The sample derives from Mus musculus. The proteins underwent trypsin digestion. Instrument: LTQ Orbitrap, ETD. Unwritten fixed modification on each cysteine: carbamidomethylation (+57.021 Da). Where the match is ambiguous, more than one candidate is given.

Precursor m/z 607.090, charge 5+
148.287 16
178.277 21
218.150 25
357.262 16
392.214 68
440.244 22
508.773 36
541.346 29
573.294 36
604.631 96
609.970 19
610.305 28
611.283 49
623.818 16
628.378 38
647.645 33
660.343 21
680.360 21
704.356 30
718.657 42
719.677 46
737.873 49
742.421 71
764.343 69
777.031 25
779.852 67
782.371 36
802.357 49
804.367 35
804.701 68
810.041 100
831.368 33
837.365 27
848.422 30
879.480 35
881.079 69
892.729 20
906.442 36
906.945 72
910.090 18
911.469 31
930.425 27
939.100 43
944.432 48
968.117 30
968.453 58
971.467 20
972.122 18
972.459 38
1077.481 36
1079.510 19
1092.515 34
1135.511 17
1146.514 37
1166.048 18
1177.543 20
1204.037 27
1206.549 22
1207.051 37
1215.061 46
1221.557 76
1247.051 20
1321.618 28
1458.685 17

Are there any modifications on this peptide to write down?
No, none.

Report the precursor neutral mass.
3030.414 Da; that is (m/z − 1.00728) times 5.

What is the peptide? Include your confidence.
TVSSTPNSTAEEEAHDLTEHHNSSPLLK
How sure: 99%

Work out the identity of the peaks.
357.262	z3
541.346	z5
628.378	z6
742.421	z7
879.480	z8
440.244	z8^2
508.773	z9^2
573.294	z10^2
623.818	z11^2
680.360	z12^2
737.873	z13^2
906.442	z16^2
604.631	z16^3
647.645	z17^3
777.031	z21^3
881.079	z24^3
910.090	z25^3
939.100	z26^3
972.122	z27^3
218.150	c2
392.214	c4
704.356	c7
1092.515	c11
1221.557	c12
779.852	c15^2
837.365	c16^2
944.432	c18^2
1077.481	c20^2
718.657	c20^3
764.343	c21^3
802.357	c22^3
831.368	c23^3
892.729	c25^3
930.425	c26^3
968.117	c27^3
906.945	z16^2+i
968.453	c27^3+i
972.459	z27^3+i

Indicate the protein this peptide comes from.
Tyrosine-protein phosphatase non-receptor type 12 (Ptpn12, P35831), residues 565 to 592.

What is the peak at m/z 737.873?
Assignment for m/z 737.873: z13^2, i.e. the last 13 residues (DLTEHHNSSPLLK), charge 2+.

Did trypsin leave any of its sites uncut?
None were missed.

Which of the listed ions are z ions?
z3, z5, z6, z7, z8, z9, z10, z11, z12, z13, z16, z17, z21, z24, z25, z26 and z27.